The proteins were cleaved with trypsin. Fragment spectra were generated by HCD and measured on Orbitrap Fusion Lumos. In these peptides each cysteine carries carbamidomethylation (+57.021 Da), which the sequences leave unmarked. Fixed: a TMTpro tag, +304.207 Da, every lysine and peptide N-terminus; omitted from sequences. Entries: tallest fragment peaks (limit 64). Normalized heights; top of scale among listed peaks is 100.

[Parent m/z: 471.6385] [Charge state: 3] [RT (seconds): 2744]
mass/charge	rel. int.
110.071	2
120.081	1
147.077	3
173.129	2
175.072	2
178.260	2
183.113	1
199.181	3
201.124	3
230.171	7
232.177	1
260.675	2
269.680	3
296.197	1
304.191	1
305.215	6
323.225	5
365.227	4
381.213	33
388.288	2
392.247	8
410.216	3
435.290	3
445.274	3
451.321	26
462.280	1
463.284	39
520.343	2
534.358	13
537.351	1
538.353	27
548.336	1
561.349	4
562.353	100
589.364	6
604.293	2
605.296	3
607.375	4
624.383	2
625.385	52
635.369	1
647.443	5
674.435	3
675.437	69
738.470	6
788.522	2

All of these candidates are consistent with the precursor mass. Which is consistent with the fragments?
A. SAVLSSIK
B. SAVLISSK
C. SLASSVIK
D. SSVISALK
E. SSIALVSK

Result: B, SAVLISSK.

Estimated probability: 0.99
Peak annotations:
int. SS-CO 147.077
int. IS-CO 173.129
int. SS 175.072
int. IS-H2O 183.113
int. IS 201.124
y2-H2O²⁺ 260.675
y2²⁺ 269.680
y3-H2O²⁺ 304.191
tag ion 305.215
b1 392.247
a2 435.290
b2-H2O 445.274
y1 451.321
b2 463.284
y2-H2O 520.343
a3 534.358
y2 538.353
b3 562.353
y3-H2O 607.375
y3 625.385
a4 647.443
b4 675.437
y4 738.470
b5 788.522